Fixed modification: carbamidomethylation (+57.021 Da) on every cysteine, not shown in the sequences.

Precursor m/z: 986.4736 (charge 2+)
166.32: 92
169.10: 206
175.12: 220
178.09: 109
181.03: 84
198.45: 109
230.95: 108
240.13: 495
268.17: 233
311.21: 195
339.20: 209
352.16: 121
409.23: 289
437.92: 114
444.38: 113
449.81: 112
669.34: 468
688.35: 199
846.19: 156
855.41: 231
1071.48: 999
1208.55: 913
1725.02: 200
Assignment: GELGFFIHSEGEPYPHR - 0.90
Mods: none
Calculated mass: 1970.9275 Da
Precursor mass error: +2.6 ppm
Backbone bonds with an ion: 6 of 16
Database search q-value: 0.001
Annotation: 175.12 is y1 +R, 409.23 is y3 +PH, 669.34 is y5 +PY, 855.41 is y7 +GE, 1071.48 is y9 +SE, 1208.55 is y10 +H, 352.16 is GFF internal

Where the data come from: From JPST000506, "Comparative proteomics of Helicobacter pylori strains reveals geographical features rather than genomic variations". Sample details: organism: Helicobacter pylori. Protease: trypsin.